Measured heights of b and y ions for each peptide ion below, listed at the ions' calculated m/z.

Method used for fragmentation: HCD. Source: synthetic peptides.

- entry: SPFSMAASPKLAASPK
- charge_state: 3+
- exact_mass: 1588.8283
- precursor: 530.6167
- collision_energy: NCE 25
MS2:
[185.092, 0.21] (b2)
[244.166, 0.04] (y2)
[332.160, 0.09] (b3)
[406.255, 0.05] (y8^2)
[419.193, 0.04] (b4)
[449.771, 0.04] (y9^2)
[473.272, 0.03] (y5)
[485.290, 0.02] (y10^2)
[520.809, 0.13] (y11^2)
[586.329, 0.29] (y12^2)
[629.845, 0.67] (y13^2)
[692.307, 0.02] (b7)
[703.379, 1.00] (y14^2)
[751.905, 0.07] (y15^2)
[811.504, 0.04] (y8)
[898.536, 0.02] (y9)
[969.573, 0.02] (y10)
$$$$

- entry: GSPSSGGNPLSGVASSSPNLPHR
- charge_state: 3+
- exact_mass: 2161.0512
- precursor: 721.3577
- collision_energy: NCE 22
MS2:
[145.061, 0.10] (b2)
[329.146, 0.20] (b4)
[367.209, 0.30] (y6^2)
[409.231, 0.50] (y3)
[410.725, 0.10] (y7^2)
[416.178, 0.20] (b5)
[533.275, 0.30] (y10^2)
[733.410, 0.70] (y6)
[759.905, 0.60] (y15^2)
[820.442, 0.30] (y7)
[845.437, 0.30] (y17^2)
[854.400, 0.20] (b10)
[873.948, 0.90] (y18^2)
[907.474, 0.20] (y8)
[917.464, 1.00] (y19^2)
[960.980, 0.60] (y20^2)
[994.506, 0.30] (y9)
[1009.506, 0.50] (y21^2)
[1065.544, 0.30] (y10)
$$$$

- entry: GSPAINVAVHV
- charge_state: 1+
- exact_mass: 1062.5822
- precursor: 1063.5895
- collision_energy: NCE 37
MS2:
[242.114, 0.17] (b3)
[255.145, 1.00] (y2)
[313.151, 0.50] (b4)
[354.214, 0.12] (y3)
[425.251, 0.11] (y4)
[426.235, 0.15] (b5)
[524.319, 0.03] (y5)
[540.278, 0.05] (b6)
[638.362, 0.02] (y6)
[639.346, 0.06] (b7)
[710.383, 0.03] (b8)
$$$$

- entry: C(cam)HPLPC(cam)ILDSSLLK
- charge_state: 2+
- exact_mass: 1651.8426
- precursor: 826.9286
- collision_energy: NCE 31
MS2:
[147.113, 0.06] (y1)
[260.197, 0.07] (y2)
[298.097, 1.00] (b2)
[373.281, 0.02] (y3)
[395.150, 0.10] (b3)
[439.704, 0.02] (b7^2)
[460.313, 0.02] (y4)
[496.246, 0.03] (b8^2)
[508.234, 0.15] (b4)
[547.345, 0.11] (y5)
[553.760, 0.04] (b9^2)
[573.315, 0.13] (y10^2)
[662.372, 0.05] (y6)
[678.384, 0.02] (y12^2)
[746.913, 0.03] (y13^2)
[765.317, 0.02] (b6)
[775.456, 0.05] (y7)
[878.401, 0.04] (b7)
[888.540, 0.03] (y8)
[991.485, 0.02] (b8)
[1048.571, 0.02] (y9)
[1106.512, 0.03] (b9)
[1145.623, 0.42] (y10)
[1258.708, 0.04] (y11)
[1280.576, 0.02] (b11)
[1355.760, 0.57] (y12)
[1393.660, 0.03] (b12)
[1506.744, 0.02] (b13)
$$$$

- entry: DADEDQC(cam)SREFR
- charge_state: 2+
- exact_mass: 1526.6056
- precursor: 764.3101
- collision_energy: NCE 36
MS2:
[175.119, 0.29] (y1)
[187.071, 0.20] (b2)
[302.098, 0.19] (b3)
[322.187, 0.62] (y2)
[427.701, 0.04] (y6^2)
[431.141, 0.05] (b4)
[451.230, 0.11] (y3)
[491.730, 1.00] (y7^2)
[546.168, 0.05] (b5)
[549.243, 0.21] (y8^2)
[607.331, 0.01] (y4)
[613.765, 0.67] (y9^2)
[671.278, 0.06] (y10^2)
[674.226, 0.01] (b6)
[694.363, 0.02] (y5)
[706.797, 0.65] (y11^2)
[854.394, 0.01] (y6)
[1077.390, 0.05] (b9)
[1206.433, 0.10] (b10)
[1353.501, 0.03] (b11)
$$$$

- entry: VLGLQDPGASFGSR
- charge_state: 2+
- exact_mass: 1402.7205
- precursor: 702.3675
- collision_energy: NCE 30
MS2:
[175.119, 0.02] (y1)
[213.160, 0.15] (b2)
[270.181, 0.29] (b3)
[319.172, 0.03] (y3)
[383.265, 0.07] (b4)
[389.696, 0.04] (y8^2)
[466.241, 0.02] (y4)
[511.239, 0.03] (y10^2)
[511.324, 0.03] (b5)
[553.273, 0.07] (y5)
[596.291, 0.02] (y12^2)
[624.310, 0.02] (y6)
[626.351, 0.06] (b6)
[652.833, 0.05] (y13^2)
[681.331, 0.05] (y7)
[778.384, 1.00] (y8)
[893.411, 0.31] (y9)
[1021.470, 0.26] (y10)
[1134.554, 0.03] (y11)
[1191.575, 0.24] (y12)
$$$$

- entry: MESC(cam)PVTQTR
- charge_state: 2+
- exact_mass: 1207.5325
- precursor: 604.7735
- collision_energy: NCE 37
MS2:
[175.119, 0.06] (y1)
[261.090, 0.31] (b2)
[276.167, 0.04] (y2)
[348.122, 0.09] (b3)
[351.201, 0.08] (y6^2)
[404.225, 0.04] (y3)
[431.216, 0.02] (y7^2)
[505.273, 0.19] (y4)
[604.341, 0.10] (y5)
[701.394, 1.00] (y6)
[861.425, 0.12] (y7)
[948.457, 0.40] (y8)
[1077.499, 0.07] (y9)
$$$$

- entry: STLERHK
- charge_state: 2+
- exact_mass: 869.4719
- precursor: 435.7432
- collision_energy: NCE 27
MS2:
[147.113, 0.48] (y1)
[189.087, 0.42] (b2)
[341.703, 0.47] (y5^2)
[362.690, 0.06] (b6^2)
[392.227, 0.33] (y6^2)
[440.273, 0.11] (y3)
[569.315, 0.45] (y4)
[587.315, 0.06] (b5)
[682.399, 1.00] (y5)
[724.374, 0.35] (b6)
$$$$

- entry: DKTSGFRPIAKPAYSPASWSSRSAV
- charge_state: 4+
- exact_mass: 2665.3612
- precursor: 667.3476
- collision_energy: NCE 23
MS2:
[524.265, 0.75] (y10^2)
[596.653, 0.50] (b17^3)
[606.321, 0.75] (y6)
[625.664, 0.50] (y18^3)
[792.400, 0.25] (y7)
[808.420, 1.00] (y23^3)
[810.431, 0.50] (b15^2)
[879.432, 0.25] (y8)
[937.992, 0.25] (y18^2)
$$$$

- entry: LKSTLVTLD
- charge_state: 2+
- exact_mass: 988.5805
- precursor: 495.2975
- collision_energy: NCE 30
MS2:
[134.045, 0.43] (y1)
[242.186, 0.16] (b2)
[247.129, 0.89] (y2)
[321.713, 0.02] (b6^2)
[329.218, 0.04] (b3)
[348.177, 0.23] (y3)
[372.237, 0.11] (b7^2)
[430.266, 0.10] (b4)
[447.245, 0.06] (y4)
[543.350, 0.28] (b5)
[642.419, 0.53] (b6)
[743.466, 1.00] (b7)
[856.550, 0.10] (b8)
[876.504, 0.05] (y8)
$$$$

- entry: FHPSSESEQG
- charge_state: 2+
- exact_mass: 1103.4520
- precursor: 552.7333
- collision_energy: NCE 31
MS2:
[204.098, 0.48] (y2)
[285.135, 1.00] (b2)
[386.667, 0.10] (b7^2)
[451.188, 0.29] (b8^2)
[685.294, 0.67] (b6)
[772.326, 0.74] (b7)
[820.332, 0.10] (y8)
[901.369, 0.98] (b8)
$$$$

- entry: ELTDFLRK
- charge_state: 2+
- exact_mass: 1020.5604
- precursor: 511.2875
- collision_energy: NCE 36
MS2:
[147.113, 0.27] (y1)
[243.134, 0.18] (b2)
[282.187, 0.25] (y4^2)
[303.214, 0.17] (y2)
[339.700, 0.31] (y5^2)
[390.224, 0.18] (y6^2)
[416.298, 0.42] (y3)
[563.366, 1.00] (y4)
[678.393, 0.89] (y5)
[779.441, 0.97] (y6)
[875.462, 0.05] (b7)
$$$$

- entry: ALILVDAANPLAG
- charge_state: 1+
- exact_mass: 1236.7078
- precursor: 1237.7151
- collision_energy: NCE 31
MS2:
[185.128, 0.25] (b2)
[260.160, 0.04] (y3)
[298.213, 1.00] (b3)
[357.213, 0.38] (y4)
[411.297, 0.67] (b4)
[471.256, 0.05] (y5)
[510.365, 0.25] (b5)
[625.392, 0.19] (b6)
[696.429, 0.33] (b7)
[767.466, 0.27] (b8)
[881.509, 0.11] (b9)
[978.562, 0.09] (b10)
$$$$

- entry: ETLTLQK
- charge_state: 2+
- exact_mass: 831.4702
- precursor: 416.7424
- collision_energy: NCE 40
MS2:
[147.113, 0.67] (y1)
[231.098, 0.09] (b2)
[275.171, 0.88] (y2)
[388.255, 0.67] (y3)
[489.303, 1.00] (y4)
[602.387, 0.21] (y5)
[703.435, 0.02] (y6)
$$$$